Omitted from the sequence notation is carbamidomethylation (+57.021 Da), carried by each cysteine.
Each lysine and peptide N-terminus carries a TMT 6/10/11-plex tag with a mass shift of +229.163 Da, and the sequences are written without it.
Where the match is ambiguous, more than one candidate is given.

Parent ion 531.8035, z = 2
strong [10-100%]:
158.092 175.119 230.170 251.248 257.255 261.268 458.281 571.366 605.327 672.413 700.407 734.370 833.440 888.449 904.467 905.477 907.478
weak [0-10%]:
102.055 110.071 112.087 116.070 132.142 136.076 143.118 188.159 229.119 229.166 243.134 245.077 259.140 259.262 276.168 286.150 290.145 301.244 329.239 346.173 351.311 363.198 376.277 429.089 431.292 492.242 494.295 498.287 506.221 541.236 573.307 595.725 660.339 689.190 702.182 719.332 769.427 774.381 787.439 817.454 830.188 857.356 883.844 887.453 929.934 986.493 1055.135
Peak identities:
102.055 imm(E)
112.087 imm(R-NH3)
158.092 y1-NH3+
175.119 y1+
230.170 cleaved tag
259.140 y2-NH3+
276.168 y2+
301.244 a1+
329.239 b1+
346.173 y3-NH3+
363.198 y3+
458.281 b2+
492.242 y4+
571.366 b3+
605.327 y5+
672.413 a4+
700.407 b4+
734.370 y6+
769.427 b5-H2O+
787.439 b5+
Top candidate: VELESTR
Confidence in the match: 0.99
PTMs: only the fixed ones | Chemical formula: C42[13C]4H80N11[15N]O16 | Error: +0.4 ppm | Backbone bonds with an ion: 6 of 6 | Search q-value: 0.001
Further peaks fit a co-eluting peptide: IDDSNIR (2+, m/z 531.29): b3+ 573.307, b4+ 660.339, y6+ 719.332, b5+ 774.381

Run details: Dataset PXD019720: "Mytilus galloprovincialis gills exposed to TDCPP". Origin (species): Mytilus galloprovincialis. Conditions of this sample: run type: fraction series; material: gills; mixed conditions: control, solvent control (acetone) and TDCPP 10 µg/L at 7 and 28 days; extract: high pH reversed-phase peptide fraction; fraction: fraction 1. enzyme=trypsin. Mass spectrometer used: LTQ Orbitrap Elite.